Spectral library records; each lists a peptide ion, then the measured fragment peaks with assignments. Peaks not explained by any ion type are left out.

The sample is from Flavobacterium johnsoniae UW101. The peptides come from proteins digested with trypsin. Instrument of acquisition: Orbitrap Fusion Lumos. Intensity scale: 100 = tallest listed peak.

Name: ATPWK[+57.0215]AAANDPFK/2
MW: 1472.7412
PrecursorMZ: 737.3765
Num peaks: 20
129.102 20 y1-H2O
145.096 11 a2
147.112 26 y1
173.092 8 b2
245.128 25 PF internal
256.144 38 PW-CO internal
284.139 56 PW internal
294.181 18 y2
391.233 97 y3
469.256 22 PWK[+57.0215] internal
540.290 11 PWK[+57.0215]A internal
602.809 21 y10^2
651.335 79 y11^2
691.339 15 y6
762.375 40 y7
833.413 100 y8
1018.529 53 y9
1083.510 12 b10
1204.605 14 y10
1301.668 23 y11
Estimated confidence: probable, 90%